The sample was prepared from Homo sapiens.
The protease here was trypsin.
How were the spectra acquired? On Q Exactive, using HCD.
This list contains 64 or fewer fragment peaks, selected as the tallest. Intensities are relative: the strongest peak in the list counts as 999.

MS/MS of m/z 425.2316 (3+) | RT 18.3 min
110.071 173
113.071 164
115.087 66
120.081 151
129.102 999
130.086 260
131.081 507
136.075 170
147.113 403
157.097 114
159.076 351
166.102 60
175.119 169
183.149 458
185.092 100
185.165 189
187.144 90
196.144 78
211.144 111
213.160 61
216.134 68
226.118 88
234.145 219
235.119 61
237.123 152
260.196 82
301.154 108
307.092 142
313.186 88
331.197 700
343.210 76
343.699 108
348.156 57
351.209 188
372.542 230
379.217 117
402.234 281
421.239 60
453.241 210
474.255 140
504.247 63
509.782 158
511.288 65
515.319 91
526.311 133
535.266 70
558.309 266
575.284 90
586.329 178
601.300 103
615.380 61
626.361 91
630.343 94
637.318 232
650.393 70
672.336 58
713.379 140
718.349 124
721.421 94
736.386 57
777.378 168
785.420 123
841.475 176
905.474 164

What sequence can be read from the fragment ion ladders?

The precursor is at m/z 425.2316, its charge is 3+, and its neutral mass is 1272.673 Da.

y ladder, read from the C-terminal end, beginning with water plus a proton (19.018):
y1 147.113: +128.095 = K
y2 234.145: +87.032 = S
y3 331.197: +97.052 = P
y4 402.234: +71.037 = A
y5 515.319: +113.085 = L/I
y6 630.343: +115.024 = D
y7 777.378: +147.035 = M(+15.99)
y8 905.474: +128.096 = K
Beyond the last y ion, up to the whole peptide (MH+): 368.21 = an open gap

What the steps support is <368.21>KM[+15.9949]DLAPSK; they leave the rest open. L is written for L/I.

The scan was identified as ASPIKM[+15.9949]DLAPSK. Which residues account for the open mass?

368.21 = ASPI (calculated 368.206)
Peptide mass: 1272.675 Da (calculated).

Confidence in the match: almost certain
Peak assignments:
129.102  y1-H2O
130.086  y1-NH3
131.081  a2
147.113  y1
157.097  y3-H2O 2+
159.076  b2
166.102  y3 2+
183.149  internal PI-CO
185.092  internal SP
211.144  internal PI
216.134  y2-H2O
234.145  y2
313.186  y3-H2O
331.197  y3
372.542  y10 3+
402.234  y4
421.239  y8-CH4SO 2+
453.241  y8 2+
504.247  internal IKM[+15.9949]D
509.782  y9 2+
515.319  y5
526.311  y10-CH4SO 2+
558.309  y10 2+
601.300  internal PIKM[+15.9949]D
630.343  y6
713.379  y7-CH4SO
777.378  y7
841.475  y8-CH4SO
905.474  y8